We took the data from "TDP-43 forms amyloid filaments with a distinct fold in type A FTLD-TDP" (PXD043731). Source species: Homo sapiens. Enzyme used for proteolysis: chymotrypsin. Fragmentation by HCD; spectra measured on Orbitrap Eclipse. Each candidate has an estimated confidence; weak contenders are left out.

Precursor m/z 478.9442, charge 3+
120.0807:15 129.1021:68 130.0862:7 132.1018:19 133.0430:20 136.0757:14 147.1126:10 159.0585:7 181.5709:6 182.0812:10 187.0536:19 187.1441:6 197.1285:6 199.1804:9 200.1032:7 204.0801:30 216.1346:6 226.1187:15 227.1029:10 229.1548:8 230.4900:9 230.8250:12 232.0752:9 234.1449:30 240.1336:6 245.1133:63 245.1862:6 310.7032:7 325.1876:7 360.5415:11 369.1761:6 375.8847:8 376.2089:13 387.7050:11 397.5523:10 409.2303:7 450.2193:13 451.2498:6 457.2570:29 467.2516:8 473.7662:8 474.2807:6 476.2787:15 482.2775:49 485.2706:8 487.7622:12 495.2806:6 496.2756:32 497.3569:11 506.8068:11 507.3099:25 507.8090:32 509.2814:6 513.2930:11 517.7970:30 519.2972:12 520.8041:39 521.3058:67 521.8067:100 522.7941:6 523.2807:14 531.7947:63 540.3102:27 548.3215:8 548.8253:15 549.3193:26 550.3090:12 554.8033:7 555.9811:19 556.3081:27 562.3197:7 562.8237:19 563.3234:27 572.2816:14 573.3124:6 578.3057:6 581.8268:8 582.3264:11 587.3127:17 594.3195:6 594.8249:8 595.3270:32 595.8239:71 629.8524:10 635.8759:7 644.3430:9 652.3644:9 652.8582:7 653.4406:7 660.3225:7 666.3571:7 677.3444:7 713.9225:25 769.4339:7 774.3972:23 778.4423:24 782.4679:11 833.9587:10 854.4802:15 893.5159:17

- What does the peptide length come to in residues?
  It contains 12 residues.

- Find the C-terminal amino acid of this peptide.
  That is leucine or isoleucine (L/I).

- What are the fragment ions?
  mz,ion
132.1018,y1
245.1862,y2
497.3569,b4
854.4802,b7
496.2756,b8(2+)
531.7947,b9(2+)
595.8239,b10(2+)
652.3644,b11(2+)
595.3270,y10-18(2+)
487.7622,b8-17(2+)
522.7941,b9-18(2+)
523.2807,b9-17(2+)
587.3127,b10-17(2+)

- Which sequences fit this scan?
  VKRLENNHAQLL
Estimated probability: 0.99
Next best: none found

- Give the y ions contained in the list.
  y1 and y2.